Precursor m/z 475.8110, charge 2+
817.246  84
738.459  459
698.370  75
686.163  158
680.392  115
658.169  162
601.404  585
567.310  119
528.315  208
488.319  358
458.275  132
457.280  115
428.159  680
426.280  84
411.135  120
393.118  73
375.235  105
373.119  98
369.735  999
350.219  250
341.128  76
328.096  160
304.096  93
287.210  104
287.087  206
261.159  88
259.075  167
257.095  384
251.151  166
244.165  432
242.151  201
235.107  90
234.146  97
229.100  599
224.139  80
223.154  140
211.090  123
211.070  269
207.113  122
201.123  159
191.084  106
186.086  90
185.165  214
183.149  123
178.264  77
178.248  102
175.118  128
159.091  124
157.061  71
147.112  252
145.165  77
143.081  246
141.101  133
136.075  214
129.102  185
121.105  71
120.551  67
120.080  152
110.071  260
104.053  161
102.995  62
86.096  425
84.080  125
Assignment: VLHLLSLR, 99%
Modified residues: none; Molecular formula: C44H79N13O10; Theoretical neutral mass: 949.6073 Da; Precursor mass error: +0.2 ppm; Cleavages seen: 6 of 7; Stretches of unproven order: S6-L7
Labelled peaks: y(1) +R = 175.12 | y(3) +SL = 375.24 | y(4) +L = 488.32 | y(5) +L = 601.40 | y(6) +H = 738.46 | y(6)(2+) = 369.74 | y(7)(2+) +L = 426.28 | b(3) +VLH = 350.22 | a(2) = 185.17 | imm(L/I) = 86.10 | imm(H) = 110.07

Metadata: Sample conditions: organism: Saccharomyces cerevisiae. Proteolysis was carried out with trypsin. Fragmented by HCD.